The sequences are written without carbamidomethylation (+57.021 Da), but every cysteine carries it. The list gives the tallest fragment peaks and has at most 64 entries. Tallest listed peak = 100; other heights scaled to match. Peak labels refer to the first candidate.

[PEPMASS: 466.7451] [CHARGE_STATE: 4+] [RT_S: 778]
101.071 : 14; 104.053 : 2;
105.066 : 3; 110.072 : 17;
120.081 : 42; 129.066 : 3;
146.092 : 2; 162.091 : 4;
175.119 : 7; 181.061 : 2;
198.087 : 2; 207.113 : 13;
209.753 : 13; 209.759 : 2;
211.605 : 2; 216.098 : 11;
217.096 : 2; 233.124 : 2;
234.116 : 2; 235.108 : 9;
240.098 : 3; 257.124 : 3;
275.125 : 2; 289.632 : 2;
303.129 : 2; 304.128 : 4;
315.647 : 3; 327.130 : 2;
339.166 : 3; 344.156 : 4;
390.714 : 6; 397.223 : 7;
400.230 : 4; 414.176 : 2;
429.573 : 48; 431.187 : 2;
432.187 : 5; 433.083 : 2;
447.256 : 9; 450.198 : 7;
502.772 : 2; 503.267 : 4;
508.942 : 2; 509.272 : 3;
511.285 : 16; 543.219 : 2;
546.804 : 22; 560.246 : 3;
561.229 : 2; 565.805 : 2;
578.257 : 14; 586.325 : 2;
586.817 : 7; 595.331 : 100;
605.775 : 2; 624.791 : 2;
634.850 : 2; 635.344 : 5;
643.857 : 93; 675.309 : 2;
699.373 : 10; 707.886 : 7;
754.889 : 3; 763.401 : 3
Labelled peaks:
595.331,y_10 2+
643.857,y_11 2+
429.573,y_11 3+
120.081,Imm-F
546.804,y_9 2+
110.072,Imm-H
511.285,y_8 2+
101.071,Imm-Q
578.257,b_5
207.113,a_2
216.098,int. SQ
699.373,y_12-NH3 2+
235.108,b_2
447.256,y_7 2+
175.119,y_1
586.817,y_10-NH3 2+
397.223,y_10 3+
707.886,y_12 2+
450.198,b_4
390.714,y_6 2+
432.187,b_4-H2O
635.344,y_11-NH3 2+
304.128,b_3-H2O
400.230,y_3
344.156,int. SQQ
763.401,y_6-NH3
257.124,int. QQ
560.246,b_5-H2O
561.229,b_5-NH3
431.187,int. SSQQ
502.772,y_8-NH3 2+
217.096,b_2-H2O
634.850,y_11-H2O 2+
198.087,int. SQ-H2O
675.309,b_6
303.129,int. SSQ
586.325,y_10-H2O 2+
First choice: FSSQQPPAQLSHRPQR
How sure: high
Modifications: none
Organism: Homo sapiens
Observed mass: 1862.951 Da
Residues whose order the peaks leave open: F1-S2, S3-Q4, S11-R13, P14-Q15

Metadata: Species of origin: Homo sapiens. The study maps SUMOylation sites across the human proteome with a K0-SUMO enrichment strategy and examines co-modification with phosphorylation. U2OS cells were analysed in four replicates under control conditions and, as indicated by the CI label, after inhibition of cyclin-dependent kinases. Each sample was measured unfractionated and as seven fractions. Recorded for this sample: strain: U2OS; material: cells; extract: SUMO-modified peptides enriched; method: Q Exactive HF, fractionated; fraction: fraction 6. Protease for the digest: trypsin. The technique used to fragment the peptides was HCD.